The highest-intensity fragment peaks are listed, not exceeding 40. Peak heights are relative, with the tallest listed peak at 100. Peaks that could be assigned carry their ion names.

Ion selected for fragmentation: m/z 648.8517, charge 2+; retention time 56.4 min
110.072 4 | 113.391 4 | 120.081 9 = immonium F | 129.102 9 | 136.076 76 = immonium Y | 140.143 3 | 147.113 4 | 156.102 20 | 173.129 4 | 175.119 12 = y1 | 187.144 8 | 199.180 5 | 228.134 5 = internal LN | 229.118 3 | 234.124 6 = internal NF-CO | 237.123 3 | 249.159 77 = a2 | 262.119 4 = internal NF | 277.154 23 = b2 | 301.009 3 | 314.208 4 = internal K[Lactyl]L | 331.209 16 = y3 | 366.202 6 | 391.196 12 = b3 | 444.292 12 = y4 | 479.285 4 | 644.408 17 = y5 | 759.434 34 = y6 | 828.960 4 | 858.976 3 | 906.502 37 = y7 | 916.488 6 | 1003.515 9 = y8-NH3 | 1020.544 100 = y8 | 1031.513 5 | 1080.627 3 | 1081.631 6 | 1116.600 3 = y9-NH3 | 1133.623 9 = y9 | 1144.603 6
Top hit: YLNFDK[Lactyl]LGVR (0.90)
Modified residues: lactylation on K6; Error: +1.1 ppm; Share of listed intensity explained: 80%; Backbone bonds with an ion: 8 of 9; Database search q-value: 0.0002; Precursor neutral mass: 1295.689 Da; Order not fixed by the main ion series: G8-V9

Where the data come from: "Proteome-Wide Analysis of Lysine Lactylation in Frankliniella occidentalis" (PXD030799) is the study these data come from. The sample analysed here came from Frankliniella sp. BIOUG14947-G11. Proteolytic enzyme: trypsin. Measured on Q Exactive HF (HCD).